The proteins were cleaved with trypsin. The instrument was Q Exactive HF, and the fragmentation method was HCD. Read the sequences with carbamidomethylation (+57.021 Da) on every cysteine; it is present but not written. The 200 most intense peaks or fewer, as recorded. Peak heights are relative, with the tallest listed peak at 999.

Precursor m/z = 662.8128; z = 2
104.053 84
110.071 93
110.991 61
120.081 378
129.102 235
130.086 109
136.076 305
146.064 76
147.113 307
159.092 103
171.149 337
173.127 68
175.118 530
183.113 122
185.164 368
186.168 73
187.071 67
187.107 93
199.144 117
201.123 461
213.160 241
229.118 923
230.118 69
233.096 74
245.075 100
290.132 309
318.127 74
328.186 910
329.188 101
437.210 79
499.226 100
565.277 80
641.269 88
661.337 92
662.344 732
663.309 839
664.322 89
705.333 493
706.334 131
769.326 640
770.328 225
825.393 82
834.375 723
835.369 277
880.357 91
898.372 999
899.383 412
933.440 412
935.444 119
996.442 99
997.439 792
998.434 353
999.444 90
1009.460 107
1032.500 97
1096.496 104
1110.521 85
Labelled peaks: y1 = 175.118; y3 = 437.210; y4 = 565.277; y6 = 769.326; y7 = 898.372; y8 = 997.439; y8²⁺ = 499.226; y9 = 1096.496; b2 = 229.118; b3 = 328.186; y6-CH4SO = 705.333; y7-CH4SO = 834.375; y7-H2O = 880.357; y8-CH4SO = 933.440; a2 = 201.123; internal VV-CO = 171.149; internal EG = 187.071; internal VV = 199.144; imm M = 104.053; imm F = 120.081; b3 13C = 329.188; y6-CH4SO 13C = 706.334; y6 13C = 770.328; y7 13C = 899.383; y8 13C = 998.434; y8 13C2 = 999.444
Candidate: LDVVEGM[Oxidation]QFDR
Conf.: secure
Elemental formula: C56H89N15O20S; Theoretical neutral mass: 1323.6129 Da; Precursor error: -1.4 ppm; Matched intensity: 63%; Bonds covered: 7 of 10; Specificity: one end was not made by the enzyme; Order taken from the database: L1-D2, G6-M7, F9-D10